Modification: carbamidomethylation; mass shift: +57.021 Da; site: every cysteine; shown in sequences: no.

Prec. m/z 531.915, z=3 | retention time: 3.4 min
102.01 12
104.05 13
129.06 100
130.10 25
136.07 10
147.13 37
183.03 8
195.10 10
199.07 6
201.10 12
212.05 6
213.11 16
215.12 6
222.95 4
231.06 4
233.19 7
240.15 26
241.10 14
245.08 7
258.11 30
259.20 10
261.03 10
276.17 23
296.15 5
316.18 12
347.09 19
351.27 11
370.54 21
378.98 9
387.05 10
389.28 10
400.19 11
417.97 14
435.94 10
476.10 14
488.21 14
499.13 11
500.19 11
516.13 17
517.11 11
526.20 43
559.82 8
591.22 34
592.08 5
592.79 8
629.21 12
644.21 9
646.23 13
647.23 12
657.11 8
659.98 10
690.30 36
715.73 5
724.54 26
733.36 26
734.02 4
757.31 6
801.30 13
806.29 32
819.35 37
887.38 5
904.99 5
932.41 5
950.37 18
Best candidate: KEEEKMEVDEAEK (prob. 99%)
Formula: C65H108N16O28S
Explained intensity: 61%
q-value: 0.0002
Fragment ions: y1 at 147.13, y2 at 276.17, y3 at 347.09, y5 at 591.22, y5^2 at 296.15, y6 at 690.30, y7 at 819.35, y8 at 950.37, y12^2 at 733.36, b2 at 258.11, b3 at 387.05, b4 at 516.13, b5 at 644.21, b9^2 at 559.82, y1-18 at 129.06, y7-18 at 801.30, y8-18 at 932.41, b2-18 at 240.15, b4-17 at 499.13, b6-18 at 757.31, b7-17 at 887.38, a4 at 488.21, y4 or y8^2 at 476.10, b11^2 or y11-18^2 at 659.98, b12^2 or y12-18^2 at 724.54, p-18^3 at 526.20, Imm-M at 104.05, y5 13C at 592.08

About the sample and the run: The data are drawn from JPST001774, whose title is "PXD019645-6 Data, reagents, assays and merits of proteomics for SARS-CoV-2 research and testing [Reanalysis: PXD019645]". Cell line lysates digested to peptides, analysed on an Orbitrap Fusion Lumos; includes stable isotope labelled and PRM assays; these runs are reprocessed search results. Protease used: trypsin. Instrument for these spectra: Orbitrap Fusion Lumos. Expect fragment mass errors of up to 0.5 m/z.